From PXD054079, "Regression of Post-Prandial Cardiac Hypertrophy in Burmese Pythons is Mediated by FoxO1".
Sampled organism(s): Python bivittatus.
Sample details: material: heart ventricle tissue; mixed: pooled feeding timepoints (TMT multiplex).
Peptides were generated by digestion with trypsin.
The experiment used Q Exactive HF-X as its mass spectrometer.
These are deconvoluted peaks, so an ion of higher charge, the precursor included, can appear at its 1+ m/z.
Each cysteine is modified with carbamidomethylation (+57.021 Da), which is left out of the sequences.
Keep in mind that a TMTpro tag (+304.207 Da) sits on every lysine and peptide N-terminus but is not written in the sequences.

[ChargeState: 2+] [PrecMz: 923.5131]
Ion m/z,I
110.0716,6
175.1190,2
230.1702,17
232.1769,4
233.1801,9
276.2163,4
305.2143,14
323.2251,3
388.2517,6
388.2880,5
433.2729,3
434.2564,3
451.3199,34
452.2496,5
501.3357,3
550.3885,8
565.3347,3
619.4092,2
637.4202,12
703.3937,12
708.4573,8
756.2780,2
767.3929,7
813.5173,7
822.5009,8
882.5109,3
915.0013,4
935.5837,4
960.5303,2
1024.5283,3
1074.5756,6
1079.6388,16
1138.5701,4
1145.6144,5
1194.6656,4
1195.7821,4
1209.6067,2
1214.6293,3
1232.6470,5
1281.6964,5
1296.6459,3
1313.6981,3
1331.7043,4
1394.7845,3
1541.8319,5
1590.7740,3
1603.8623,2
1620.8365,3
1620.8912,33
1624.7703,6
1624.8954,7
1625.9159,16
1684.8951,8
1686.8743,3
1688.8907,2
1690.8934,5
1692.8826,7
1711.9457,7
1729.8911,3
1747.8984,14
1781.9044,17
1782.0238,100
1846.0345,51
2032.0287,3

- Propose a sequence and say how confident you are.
  #1 M[Oxidation]LSDGSLNASVK - 0.99

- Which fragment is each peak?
  305.21 → tag ion
451.32 → y1
452.25 → b1
501.34 → b2-CH4SO
550.39 → y2
565.33 → b2
619.41 → y3-H2O
637.42 → y3
703.39 → b4-CH4SO
708.46 → y4
767.39 → b4
822.50 → y5
915.00 → prec-NH3^2+
935.58 → y6
960.53 → b7-CH4SO
1024.53 → b7
1074.58 → b8-CH4SO
1079.64 → y8
1138.57 → b8
1145.61 → b9-CH4SO
1194.67 → y9
1209.61 → b9
1232.65 → b10-CH4SO
1281.70 → y10
1296.65 → b10
1331.70 → b11-CH4SO
1394.78 → y11
1846.03 → prec

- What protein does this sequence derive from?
  Vacuolar protein sorting-associated protein 13A isoform X1 (VPS13A, A0A9F2R6T9), residues 1447 to 1458.

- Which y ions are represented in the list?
  y1, y2, y3, y4, y5, y6, y8, y9, y10 and y11.

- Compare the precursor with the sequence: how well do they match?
  The error is -2.5 ppm, given a calculated m/z of 923.5154.

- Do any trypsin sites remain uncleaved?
  The peptide contains none.